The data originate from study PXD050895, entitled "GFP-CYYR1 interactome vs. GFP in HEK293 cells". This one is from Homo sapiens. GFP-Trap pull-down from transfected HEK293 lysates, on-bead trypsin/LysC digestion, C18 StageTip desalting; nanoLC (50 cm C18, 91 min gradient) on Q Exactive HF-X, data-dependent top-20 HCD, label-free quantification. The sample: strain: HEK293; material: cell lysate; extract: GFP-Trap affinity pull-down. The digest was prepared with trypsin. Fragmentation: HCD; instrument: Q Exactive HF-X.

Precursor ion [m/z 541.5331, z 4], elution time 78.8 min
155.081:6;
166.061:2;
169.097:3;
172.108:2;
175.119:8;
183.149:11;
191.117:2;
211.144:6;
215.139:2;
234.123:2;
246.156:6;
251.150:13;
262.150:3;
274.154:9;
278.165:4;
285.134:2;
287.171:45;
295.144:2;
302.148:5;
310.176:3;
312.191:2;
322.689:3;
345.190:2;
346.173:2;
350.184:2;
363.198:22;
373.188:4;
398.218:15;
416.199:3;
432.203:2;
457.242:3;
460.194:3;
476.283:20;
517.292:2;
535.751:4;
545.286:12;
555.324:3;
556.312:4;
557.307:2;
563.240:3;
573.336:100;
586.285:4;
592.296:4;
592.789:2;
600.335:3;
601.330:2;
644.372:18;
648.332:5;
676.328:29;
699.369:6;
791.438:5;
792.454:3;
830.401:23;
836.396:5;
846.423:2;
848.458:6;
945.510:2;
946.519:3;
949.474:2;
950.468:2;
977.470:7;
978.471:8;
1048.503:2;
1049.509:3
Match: KIGDQEFDHLPALLEFYK (moderate)
Ions assigned: 285.134 y4-NH3++, 310.176 y2, 350.184 y5++, 398.218 y6-NH3++, 457.242 y3, 535.751 b9++, 586.285 y4, 592.296 b10++, 676.328 b12++, 699.369 y5